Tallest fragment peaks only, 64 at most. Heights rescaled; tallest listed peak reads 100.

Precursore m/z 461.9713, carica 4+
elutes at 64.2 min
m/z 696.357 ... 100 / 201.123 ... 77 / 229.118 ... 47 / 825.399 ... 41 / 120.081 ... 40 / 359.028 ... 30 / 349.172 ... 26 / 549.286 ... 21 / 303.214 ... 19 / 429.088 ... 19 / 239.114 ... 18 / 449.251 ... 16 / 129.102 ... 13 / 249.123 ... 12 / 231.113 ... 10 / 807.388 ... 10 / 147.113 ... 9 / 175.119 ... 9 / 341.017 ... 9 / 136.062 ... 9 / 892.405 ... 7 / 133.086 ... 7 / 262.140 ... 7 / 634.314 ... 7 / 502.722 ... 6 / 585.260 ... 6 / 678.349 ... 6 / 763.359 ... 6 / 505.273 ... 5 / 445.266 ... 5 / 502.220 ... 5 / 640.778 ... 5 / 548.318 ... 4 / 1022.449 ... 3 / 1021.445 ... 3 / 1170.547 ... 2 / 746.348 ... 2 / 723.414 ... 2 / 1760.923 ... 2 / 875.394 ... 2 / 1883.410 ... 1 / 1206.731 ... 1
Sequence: HTPLVEFEEEESDKR
Assignment confidence: 99%
PTMs: none | Precursor error: -1.5 ppm | Matched intensity: 24% | Bond coverage: 10 of 14 | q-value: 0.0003 | Taxon: Homo sapiens
Peak assignments:
m/z 696.357 ... 100 = unassigned / 201.123 ... 77 = unassigned / 229.118 ... 47 = unassigned / 825.399 ... 41 = unassigned / 120.081 ... 40 = immonium F / 359.028 ... 30 = unassigned / 349.172 ... 26 = unassigned / 549.286 ... 21 = unassigned / 303.214 ... 19 = y2 / 429.088 ... 19 = unassigned / 239.114 ... 18 = b2 / 449.251 ... 16 = b4 / 129.102 ... 13 = unassigned / 249.123 ... 12 = unassigned / 231.113 ... 10 = unassigned / 807.388 ... 10 = unassigned / 147.113 ... 9 = unassigned / 175.119 ... 9 = y1 / 341.017 ... 9 = unassigned / 136.062 ... 9 = unassigned / 892.405 ... 7 = y7 / 133.086 ... 7 = unassigned / 262.140 ... 7 = unassigned / 634.314 ... 7 = y5 / 502.722 ... 6 = y8-H2O^2+ isotope / 585.260 ... 6 = unassigned / 678.349 ... 6 = unassigned / 763.359 ... 6 = y6 / 505.273 ... 5 = y4 / 445.266 ... 5 = unassigned / 502.220 ... 5 = y8-H2O^2+ / 640.778 ... 5 = unassigned / 548.318 ... 4 = b5 / 1022.449 ... 3 = y8 isotope / 1021.445 ... 3 = y8 / 1170.547 ... 2 = unassigned / 746.348 ... 2 = y12-H2O^2+ / 723.414 ... 2 = unassigned / 1760.923 ... 2 = unassigned / 875.394 ... 2 = unassigned / 1883.410 ... 1 = unassigned / 1206.731 ... 1 = unassigned

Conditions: organism=Homo sapiens. The sample: strain: MDA-MB-231; material: cell lysate; extract: RNA pull-down with biotinylated antisense probe, on-bead tryptic digest. Protease: trypsin. Instrument: Orbitrap Exploris 480, HCD.